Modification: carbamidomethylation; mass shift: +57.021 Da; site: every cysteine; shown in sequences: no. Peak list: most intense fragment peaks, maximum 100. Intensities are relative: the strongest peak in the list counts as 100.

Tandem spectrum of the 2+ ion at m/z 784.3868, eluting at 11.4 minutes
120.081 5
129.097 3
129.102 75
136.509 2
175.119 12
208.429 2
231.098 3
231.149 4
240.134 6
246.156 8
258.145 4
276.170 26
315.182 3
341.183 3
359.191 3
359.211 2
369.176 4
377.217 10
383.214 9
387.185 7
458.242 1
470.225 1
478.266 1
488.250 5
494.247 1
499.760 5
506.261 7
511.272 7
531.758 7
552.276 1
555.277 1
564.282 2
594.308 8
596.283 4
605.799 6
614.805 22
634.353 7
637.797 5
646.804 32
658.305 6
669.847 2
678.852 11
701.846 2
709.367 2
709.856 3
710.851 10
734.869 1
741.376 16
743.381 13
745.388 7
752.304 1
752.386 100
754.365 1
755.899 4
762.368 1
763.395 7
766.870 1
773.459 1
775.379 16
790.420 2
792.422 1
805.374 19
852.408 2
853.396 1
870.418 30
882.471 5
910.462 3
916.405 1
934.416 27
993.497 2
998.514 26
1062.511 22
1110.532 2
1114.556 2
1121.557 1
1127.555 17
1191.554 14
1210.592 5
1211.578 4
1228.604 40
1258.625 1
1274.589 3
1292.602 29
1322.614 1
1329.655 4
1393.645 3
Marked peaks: {"y1 +R": 175.119, "y2 +A": 246.156, "y3 +H": 383.214, "y4 +Q": 511.272, "y5 +M[Oxidation]": 658.305, "y6 +F": 805.374, "y7 +E": 934.416, "y8 +K": 1062.511, "y8++": 531.758, "y9 +E": 1191.554, "y9++": 596.283, "y10 +T": 1292.602, "y10++": 646.804, "y11++ +K": 710.851, "b2 +FK": 276.170, "b3 +T": 377.217, "b4 +E": 506.261, "b5 +K": 634.353, "b6 +E": 763.395, "b7 +F": 910.462, "b10 +M[Oxidation]QH": 1322.614, "b11 +A": 1393.645, "y4-NH3": 494.247, "y5-CH4SO": 594.308, "y6-CH4SO": 741.376, "y7-CH4SO": 870.418, "y7-H2O": 916.405, "y8-CH4SO": 998.514, "y8-CH4SO++": 499.760, "y9-CH4SO": 1127.555, "y9-CH4SO++": 564.282, "y10-CH4SO": 1228.604, "y10-H2O": 1274.589, "y10-CH4SO++": 614.805, "y10-H2O++": 637.797, "y11-CH4SO++": 678.852, "y11-H2O++": 701.846, "b4-H2O": 488.250, "b6-H2O": 745.388, "b8-CH4SO": 993.497, "b9-CH4SO": 1121.557, "b11-CH4SO": 1329.655, "a4": 478.266, "a7": 882.471, "parent-CH4SO++": 752.386, "parent-H2O++": 775.379, "int. TE": 231.098, "int. EK-H2O": 240.134, "int. EK": 258.145, "int. KTE-H2O": 341.183, "int. KTE": 359.191, "int. EKE-H2O": 369.176, "int. EKE": 387.185, "imm(F)": 120.081}
Likeliest peptide: FKTEKEFM[Oxidation]QHAR
Est. probability: 0.99
Other candidates: none
Mods: oxidation on M8
Formula: C69H106N20O20S
Monoisotopic mass: 1566.7613 Da
Precursor mass error: -1.4 ppm
Matched intensity: 81%
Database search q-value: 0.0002
Protein's organism: Homo sapiens
Observed mass: 1566.759 Da

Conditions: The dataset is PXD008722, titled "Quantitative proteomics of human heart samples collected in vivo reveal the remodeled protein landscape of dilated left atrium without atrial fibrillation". Material from Homo sapiens was analysed. Sample conditions: material: right atrium biopsy; clinical group: mitral valve regurgitation; fraction: 12. Digestion was done with trypsin. Mass spectrometer: Q Exactive. Fragmentation method: HCD.